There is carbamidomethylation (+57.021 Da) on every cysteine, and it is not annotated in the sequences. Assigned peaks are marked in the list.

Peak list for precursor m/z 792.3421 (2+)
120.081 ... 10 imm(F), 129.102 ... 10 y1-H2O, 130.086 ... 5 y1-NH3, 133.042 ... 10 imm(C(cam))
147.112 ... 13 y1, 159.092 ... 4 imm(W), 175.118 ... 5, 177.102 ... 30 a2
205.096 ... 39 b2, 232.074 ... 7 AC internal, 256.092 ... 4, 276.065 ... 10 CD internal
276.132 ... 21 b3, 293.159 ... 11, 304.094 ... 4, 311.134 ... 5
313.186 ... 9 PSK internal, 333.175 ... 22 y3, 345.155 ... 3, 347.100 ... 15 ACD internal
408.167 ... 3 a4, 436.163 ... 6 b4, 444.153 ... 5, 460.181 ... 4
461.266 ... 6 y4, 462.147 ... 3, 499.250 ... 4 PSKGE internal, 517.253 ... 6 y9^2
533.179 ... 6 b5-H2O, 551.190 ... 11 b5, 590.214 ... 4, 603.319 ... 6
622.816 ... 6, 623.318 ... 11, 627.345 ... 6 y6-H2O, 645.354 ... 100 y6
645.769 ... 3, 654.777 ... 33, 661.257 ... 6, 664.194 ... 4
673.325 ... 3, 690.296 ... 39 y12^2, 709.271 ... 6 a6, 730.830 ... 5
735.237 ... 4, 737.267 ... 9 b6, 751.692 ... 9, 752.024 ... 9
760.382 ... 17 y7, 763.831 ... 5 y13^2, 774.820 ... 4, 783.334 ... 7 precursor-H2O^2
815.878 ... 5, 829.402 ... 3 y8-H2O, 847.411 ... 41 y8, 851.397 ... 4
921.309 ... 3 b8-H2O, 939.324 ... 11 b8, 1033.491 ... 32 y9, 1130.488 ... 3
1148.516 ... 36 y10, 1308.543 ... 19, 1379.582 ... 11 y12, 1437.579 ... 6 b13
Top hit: GFACDWSDPSKGEK
Certainty: 99%
Other candidates: none
Formula: C68H98N18O24S
Precursor error: -1.6 ppm
Share of listed intensity explained: 76%
Bond coverage: 11 of 13
Observed mass: 1582.670 Da
Order not shown by the fragments: P9-S10, G12-E13

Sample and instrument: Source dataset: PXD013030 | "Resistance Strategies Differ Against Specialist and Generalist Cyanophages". The sample was digested using trypsin. Tandem mass spectra were obtained on Q Exactive by means of HCD fragmentation.